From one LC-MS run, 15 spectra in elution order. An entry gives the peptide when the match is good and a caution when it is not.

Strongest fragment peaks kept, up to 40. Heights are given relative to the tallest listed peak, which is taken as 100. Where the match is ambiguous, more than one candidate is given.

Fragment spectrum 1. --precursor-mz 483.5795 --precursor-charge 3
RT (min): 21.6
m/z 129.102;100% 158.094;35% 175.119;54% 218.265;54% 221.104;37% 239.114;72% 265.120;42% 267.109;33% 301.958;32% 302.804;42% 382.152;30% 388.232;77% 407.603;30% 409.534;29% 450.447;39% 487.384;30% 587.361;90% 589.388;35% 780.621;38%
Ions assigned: 175.12: y1 +R, 388.23: y4 +AAA, 587.36: y6 +AK, 239.11: b2 +TH, 382.15: b6^2, 158.09: y1-17, 221.10: b2-18, 267.11: int(HE)
Likeliest peptide: THEEHEVAKAAAR [0.90]
Chemical formula: C60H97N21O21
Neutral mass: 1447.717 Da
Stretches of unproven order: T1-H2, E3-E6, A8-K9

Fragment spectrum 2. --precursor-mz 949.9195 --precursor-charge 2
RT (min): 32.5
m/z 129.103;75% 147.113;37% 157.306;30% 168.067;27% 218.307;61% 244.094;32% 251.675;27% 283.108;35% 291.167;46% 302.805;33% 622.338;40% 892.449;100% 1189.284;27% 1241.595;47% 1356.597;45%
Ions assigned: 147.11: y1 +K, 291.17: y3 +GS, 892.45: y8, 1241.60: y10 +YW, 244.09: b3 +GDA, 129.10: y1-18, 283.11: b4-18
Likeliest peptide: GDAGNGADYWTSRQEGSK [0.90]
Chemical formula: C78H115N25O31
Neutral mass: 1897.824 Da
Stretches of unproven order: G1-A3, G4-D8, Y9-W10, T11-E15, G16-S17

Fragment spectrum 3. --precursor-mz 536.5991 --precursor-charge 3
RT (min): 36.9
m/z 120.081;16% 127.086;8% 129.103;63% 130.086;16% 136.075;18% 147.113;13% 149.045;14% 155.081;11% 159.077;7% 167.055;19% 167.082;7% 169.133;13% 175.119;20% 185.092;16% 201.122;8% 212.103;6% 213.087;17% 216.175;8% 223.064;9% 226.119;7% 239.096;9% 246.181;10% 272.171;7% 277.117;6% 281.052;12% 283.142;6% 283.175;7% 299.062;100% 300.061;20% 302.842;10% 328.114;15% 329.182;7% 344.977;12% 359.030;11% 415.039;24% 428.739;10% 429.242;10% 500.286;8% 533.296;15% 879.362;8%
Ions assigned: 147.11: y1 +K, 246.18: y2 +V, 533.30: y5 +TGE, 879.36: b7, 129.10: y1-18, 130.09: y1-17, 120.08: immonium F
Likeliest peptide: KFEEETDPVTGEVK [0.85]; alternatively other [0.15]
Chemical formula: C70H110N16O27
Neutral mass: 1606.775 Da
Stretches of unproven order: K1-D7, P8-V9, T10-E12

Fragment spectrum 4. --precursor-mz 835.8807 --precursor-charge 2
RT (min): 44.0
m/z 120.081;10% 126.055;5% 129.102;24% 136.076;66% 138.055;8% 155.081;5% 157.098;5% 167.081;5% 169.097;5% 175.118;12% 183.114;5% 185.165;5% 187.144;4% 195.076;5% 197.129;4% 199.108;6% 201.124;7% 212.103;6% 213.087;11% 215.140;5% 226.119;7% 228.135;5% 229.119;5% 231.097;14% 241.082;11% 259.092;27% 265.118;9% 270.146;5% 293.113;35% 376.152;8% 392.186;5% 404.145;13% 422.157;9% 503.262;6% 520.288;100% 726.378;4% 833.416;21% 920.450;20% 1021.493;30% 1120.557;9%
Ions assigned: 175.12: y1 +R, 520.29: y4 +PTF, 833.42: y7 +PTD, 920.45: y8 +S, 1021.49: y9 +T, 1120.56: y10 +V, 259.09: b2 +EE, 422.16: b3 +Y, 503.26: y4-17, 241.08: b2-18, 404.15: b3-18, 231.10: a2, 183.11: int(VT-18), 199.11: int(PT), 201.12: int(VT), 213.09: int(DP), 229.12: int(EV), 265.12: int(EY-28), 293.11: int(EY), 120.08: immonium F, 136.08: immonium Y
Likeliest peptide: EEYEVTSPTDPTFR [0.99]
Chemical formula: C73H107N17O28
Neutral mass: 1669.747 Da
Stretches of unproven order: P8-D10, P11-F13

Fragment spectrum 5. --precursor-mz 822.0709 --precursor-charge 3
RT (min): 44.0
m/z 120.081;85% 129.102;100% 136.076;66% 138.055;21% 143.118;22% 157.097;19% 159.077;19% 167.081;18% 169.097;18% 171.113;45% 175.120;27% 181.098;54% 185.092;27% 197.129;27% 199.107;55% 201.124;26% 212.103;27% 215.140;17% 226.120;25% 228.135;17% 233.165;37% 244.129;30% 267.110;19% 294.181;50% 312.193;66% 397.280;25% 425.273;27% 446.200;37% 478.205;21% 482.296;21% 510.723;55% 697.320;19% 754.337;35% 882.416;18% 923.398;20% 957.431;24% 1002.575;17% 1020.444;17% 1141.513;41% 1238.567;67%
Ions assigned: 957.43: y9, 1141.51: y11 +PS, 1238.57: y12 +P, 171.11: b2 +VA, 482.30: b5 +PTL, 201.12: y2-18, 143.12: a2
Likeliest peptide: VAPTLISAGTNSNPPSSSSPNHEIS [0.60]; alternatively other [0.40]
Neutral mass: 2463.191 Da

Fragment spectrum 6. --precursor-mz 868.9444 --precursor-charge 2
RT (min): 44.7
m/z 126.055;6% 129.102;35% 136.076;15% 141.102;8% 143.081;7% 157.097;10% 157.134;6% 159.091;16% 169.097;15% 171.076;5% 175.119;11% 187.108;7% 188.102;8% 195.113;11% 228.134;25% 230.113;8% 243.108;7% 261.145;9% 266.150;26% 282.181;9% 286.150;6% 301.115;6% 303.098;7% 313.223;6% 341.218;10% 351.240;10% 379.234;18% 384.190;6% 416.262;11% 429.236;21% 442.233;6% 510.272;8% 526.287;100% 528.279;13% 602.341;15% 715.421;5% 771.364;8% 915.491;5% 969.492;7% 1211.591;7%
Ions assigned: 261.15: y2 +LE, 429.24: y4 +PA, 526.29: y5 +P, 301.12: b3 +DGQ, 528.28: b5 +KV, 771.36: b7 +NE, 969.49: b9 +VV, 1211.59: b12 +GAN, 510.27: b5-18, 228.13: int(VGA), 243.11: int(GAN), 266.15: int(PPA), 282.18: int(PAL), 379.23: int(PPAL), 442.23: int(VNEV)
Likeliest peptide: DGQKVNEVVGANPPALE [0.90]
Chemical formula: C74H121N21O27
Neutral mass: 1735.874 Da
Stretches of unproven order: D1-Q3, K4-V5, N6-E7, G10-N12, P14-A15, L16-E17

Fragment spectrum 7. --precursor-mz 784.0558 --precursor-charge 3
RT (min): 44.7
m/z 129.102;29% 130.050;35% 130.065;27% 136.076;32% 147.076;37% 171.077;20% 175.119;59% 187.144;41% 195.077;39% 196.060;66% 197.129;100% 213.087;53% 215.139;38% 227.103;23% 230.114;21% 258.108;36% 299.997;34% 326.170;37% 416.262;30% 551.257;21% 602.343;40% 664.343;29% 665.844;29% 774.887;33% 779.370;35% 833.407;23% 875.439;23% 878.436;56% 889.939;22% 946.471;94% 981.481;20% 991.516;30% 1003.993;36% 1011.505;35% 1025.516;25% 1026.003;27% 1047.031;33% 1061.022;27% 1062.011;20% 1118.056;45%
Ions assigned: 230.11: y2 +NP, 1003.99: y18^2, 215.14: b2 +IT, 946.47: b16^2, 1025.52: b18^2 +SA, 1061.02: b19^2 +A, 1118.06: b20^2 +N, 213.09: y2-17, 833.41: y15-18^2, 197.13: b2-18, 326.17: b3-18, 981.48: b17-17^2, 187.14: a2
Likeliest peptide: ITEPEPTDREREPLLN(deam)SAANP [0.85]; alternatively other [0.15]
Chemical formula: C99H160N28O38
Neutral mass: 2349.146 Da
Stretches of unproven order: I1-T2, P4-N16, S17-A18

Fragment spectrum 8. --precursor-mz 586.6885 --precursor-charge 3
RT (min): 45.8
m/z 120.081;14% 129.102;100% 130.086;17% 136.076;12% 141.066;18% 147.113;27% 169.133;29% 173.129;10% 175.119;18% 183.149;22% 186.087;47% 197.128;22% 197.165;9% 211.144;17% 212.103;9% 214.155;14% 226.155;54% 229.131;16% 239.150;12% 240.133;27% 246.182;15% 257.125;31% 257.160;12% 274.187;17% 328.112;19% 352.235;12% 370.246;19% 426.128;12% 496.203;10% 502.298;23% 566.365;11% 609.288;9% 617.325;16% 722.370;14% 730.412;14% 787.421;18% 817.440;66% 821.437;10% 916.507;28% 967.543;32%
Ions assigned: 147.11: y1 +K, 246.18: y2 +V, 967.54: y9, 257.16: b2 +KQ, 370.25: b3 +I, 566.37: b5 +PV, 129.10: y1-18, 130.09: y1-17, 239.15: b2-18, 240.13: b2-17, 120.08: b2-18^2, 352.24: b3-18, 496.20: int(PGPDE), 609.29: int(PGPDEI)
Likeliest peptide: KQIPVPKPGPDEILVK [0.90]
Chemical formula: C82H140N20O22
Neutral mass: 1757.044 Da
Stretches of unproven order: K1-Q2, P4-V5, P6-K7, P8-L14

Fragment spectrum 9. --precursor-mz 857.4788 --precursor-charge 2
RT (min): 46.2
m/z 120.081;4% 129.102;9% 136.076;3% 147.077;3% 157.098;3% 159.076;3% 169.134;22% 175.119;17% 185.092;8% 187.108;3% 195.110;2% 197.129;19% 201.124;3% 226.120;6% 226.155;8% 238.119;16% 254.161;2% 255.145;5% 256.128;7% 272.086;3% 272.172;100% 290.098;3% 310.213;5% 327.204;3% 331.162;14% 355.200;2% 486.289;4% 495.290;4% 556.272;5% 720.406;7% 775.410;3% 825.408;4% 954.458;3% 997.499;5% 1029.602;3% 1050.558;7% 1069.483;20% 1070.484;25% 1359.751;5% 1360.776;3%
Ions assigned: 147.08: y2 +AG, 331.16: y4 +PS, 556.27: y6 +PQ, 825.41: y9 +PAT, 1050.56: y11 +PK, 1359.75: y14 +PVI, 159.08: b2 +AS, 256.13: b3 +P, 355.20: b4 +V, 238.12: b3-18, 327.20: a4
Likeliest peptide: ASPVPVIPKPATPQPSAG [0.90]
Chemical formula: C78H128N20O23
Neutral mass: 1712.943 Da
Stretches of unproven order: A1-S2, P5-I7, P8-K9, P10-T12, P13-Q14, P15-S16, A17-G18

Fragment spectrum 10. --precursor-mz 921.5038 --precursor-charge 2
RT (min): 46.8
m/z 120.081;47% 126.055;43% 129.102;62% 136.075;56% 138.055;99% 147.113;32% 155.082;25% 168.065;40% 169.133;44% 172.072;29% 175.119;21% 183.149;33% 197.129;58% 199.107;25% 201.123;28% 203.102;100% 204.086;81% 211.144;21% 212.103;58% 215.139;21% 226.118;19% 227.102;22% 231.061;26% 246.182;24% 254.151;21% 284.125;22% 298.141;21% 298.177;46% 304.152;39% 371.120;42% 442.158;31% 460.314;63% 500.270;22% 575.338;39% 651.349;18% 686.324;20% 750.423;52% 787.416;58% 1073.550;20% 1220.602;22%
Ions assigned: 203.10: y2 +PS, 304.15: y3 +T, 500.27: y5 +PV, 155.08: b2 +GP, 284.13: b3 +E
Likeliest peptide: GPEPVLPKQPAEVPVTPS [0.40]; alternatively other [0.60]
Neutral mass: 1840.993 Da

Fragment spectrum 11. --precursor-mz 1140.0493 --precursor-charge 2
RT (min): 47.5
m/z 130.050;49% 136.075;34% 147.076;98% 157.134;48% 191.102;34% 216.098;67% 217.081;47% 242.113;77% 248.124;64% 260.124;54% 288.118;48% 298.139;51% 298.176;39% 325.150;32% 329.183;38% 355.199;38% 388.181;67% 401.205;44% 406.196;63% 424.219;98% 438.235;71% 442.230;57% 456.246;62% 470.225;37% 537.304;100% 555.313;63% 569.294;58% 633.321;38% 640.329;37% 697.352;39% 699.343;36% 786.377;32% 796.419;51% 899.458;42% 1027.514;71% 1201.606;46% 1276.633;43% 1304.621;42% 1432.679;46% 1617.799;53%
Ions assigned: 191.10: y2 +TA, 699.34: b7, 786.38: b8 +S, 899.46: b9 +L, 1027.51: b10 +Q, 1304.62: b12 +NY, 1432.68: b13 +Q, 288.12: y3-18, 401.21: y4-18, 157.13: a2, 1276.63: a12, 216.10: int(SGA), 329.18: int(SLQ), 136.08: immonium Y
Likeliest peptide: AIGDARDSLQNYQGGVSGAIDTA [0.90]
Chemical formula: C94H151N29O37
Neutral mass: 2278.084 Da
Stretches of unproven order: A1-D7, N11-Y12, G14-D21, T22-A23

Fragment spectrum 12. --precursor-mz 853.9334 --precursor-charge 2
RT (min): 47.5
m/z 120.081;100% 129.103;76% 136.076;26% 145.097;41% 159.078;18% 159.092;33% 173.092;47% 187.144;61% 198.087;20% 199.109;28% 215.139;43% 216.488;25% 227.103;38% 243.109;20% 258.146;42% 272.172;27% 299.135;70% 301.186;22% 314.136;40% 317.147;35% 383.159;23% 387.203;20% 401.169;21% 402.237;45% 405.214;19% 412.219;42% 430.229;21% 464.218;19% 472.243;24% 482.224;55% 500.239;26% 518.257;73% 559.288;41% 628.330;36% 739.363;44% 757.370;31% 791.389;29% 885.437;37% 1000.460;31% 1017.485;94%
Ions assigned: 518.26: y4, 791.39: y7 +SSV, 1017.49: y9 +PE, 173.09: b2 +TA, 317.15: b4 +SG, 430.23: b5 +I, 243.11: y2-18, 1000.46: y9-17, 299.14: b4-18, 412.22: b5-18, 559.29: b6-18, 145.10: a2, 402.24: a5, 159.08: int(AS), 199.11: int(PE-28), 227.10: int(PE), 258.15: int(KE), 314.14: int(PES), 401.17: int(PESS), 405.21: int(SGIF), 628.33: int(PESSVK), 120.08: immonium F
Likeliest peptide: TASGIFLPESSVKEQN [0.90]
Chemical formula: C74H119N19O27
Neutral mass: 1705.852 Da
Stretches of unproven order: T1-A2, S3-G4, F6-L7, P8-E9, S10-V12, K13-N16

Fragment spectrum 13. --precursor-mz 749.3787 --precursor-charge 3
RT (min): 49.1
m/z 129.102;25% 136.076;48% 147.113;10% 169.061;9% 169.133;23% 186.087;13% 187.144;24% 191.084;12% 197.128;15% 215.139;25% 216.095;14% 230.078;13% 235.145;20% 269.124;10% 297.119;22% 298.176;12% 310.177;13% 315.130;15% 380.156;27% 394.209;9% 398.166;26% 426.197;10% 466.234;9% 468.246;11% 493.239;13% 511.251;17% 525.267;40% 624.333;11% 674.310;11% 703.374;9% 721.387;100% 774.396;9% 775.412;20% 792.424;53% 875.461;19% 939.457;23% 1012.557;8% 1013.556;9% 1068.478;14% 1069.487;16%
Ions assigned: 147.11: y1 +K, 310.18: y2 +Y, 468.25: y4 +GT, 525.27: y5 +G, 624.33: y6 +V, 721.39: y7 +P, 792.42: y8 +A, 939.46: y9 +M(ox), 129.10: y1-18, 703.37: y7-18, 875.46: y9-64, 169.13: int(PV-28), 187.14: int(TL-28), 197.13: int(PV), 215.14: int(TL), 216.10: int(TN), 136.08: immonium Y
Likeliest peptide: EAQTLYVGTNGGLM(ox)APVGGTYK isolated at M+3 [0.85]; alternatively other [0.15]
Chemical formula: C98H155N25O33S
Neutral mass: 2245.114 Da (M+3 peak)
Stretches of unproven order: E1-L13, G19-T20

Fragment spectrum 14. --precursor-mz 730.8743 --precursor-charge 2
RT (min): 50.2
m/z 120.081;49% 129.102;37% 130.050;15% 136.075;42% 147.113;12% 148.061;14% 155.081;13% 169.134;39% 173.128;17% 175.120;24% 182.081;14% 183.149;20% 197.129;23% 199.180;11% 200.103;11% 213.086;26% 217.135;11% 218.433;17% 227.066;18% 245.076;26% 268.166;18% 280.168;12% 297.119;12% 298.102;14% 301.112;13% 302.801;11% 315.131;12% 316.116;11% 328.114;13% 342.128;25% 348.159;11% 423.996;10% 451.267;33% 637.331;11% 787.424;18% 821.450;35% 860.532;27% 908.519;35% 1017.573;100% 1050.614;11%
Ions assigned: 175.12: y1 +R, 451.27: y3 +IY, 637.33: y5 +AD, 821.45: y7 +AL, 1017.57: y9 +PV, 245.08: b2 +ED, 316.12: b3 +A, 227.07: b2-18, 298.10: b3-18, 268.17: int(PVA), 315.13: int(DAQ), 136.08: immonium Y
Likeliest peptide: EDAQPVALADIYR [0.99]
Chemical formula: C64H101N17O22
Neutral mass: 1459.734 Da
Stretches of unproven order: E1-D2, P5-V6, A7-L8, A9-D10, I11-Y12

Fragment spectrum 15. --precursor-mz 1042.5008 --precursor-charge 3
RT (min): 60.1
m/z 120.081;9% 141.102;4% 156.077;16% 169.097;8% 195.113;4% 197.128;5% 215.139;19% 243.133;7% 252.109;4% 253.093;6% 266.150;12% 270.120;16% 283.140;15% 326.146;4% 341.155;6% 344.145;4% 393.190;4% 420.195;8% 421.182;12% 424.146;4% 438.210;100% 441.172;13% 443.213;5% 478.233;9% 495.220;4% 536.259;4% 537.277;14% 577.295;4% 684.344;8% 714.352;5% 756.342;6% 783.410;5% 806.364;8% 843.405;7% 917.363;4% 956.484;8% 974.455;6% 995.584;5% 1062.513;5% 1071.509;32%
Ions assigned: 156.08: y1 +H, 270.12: y2 +N, 341.16: y3 +A, 438.21: y4 +P, 537.28: y5 +V, 684.34: y6 +F, 783.41: y7 +V, 243.13: b2 +EL, 956.48: b9, 252.11: y2-18, 253.09: y2-17, 420.20: y4-18, 421.18: y4-17, 215.14: a2, 141.10: int(PA-28), 169.10: int(PA), 195.11: int(PP), 197.13: int(VP), 266.15: int(PPA), 283.14: int(PAN), 326.15: int(PNN), 344.15: int(DDL), 441.17: int(DPNN), 443.21: int(VDDL), 478.23: int(PPAPD), 495.22: int(HELD), 577.30: int(PPAPDV), 120.08: immonium F
Likeliest peptide: ELPPAPDVHELDPNNDFVDDLVFVPANH [0.90]
Chemical formula: C141H205N35O46
Neutral mass: 3124.481 Da
Stretches of unproven order: E1-L2, P3-H9, E10-L21

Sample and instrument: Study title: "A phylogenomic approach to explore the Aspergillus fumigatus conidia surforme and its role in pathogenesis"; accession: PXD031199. The peptides result from digestion with trypsin. Spectra from Q Exactive HF.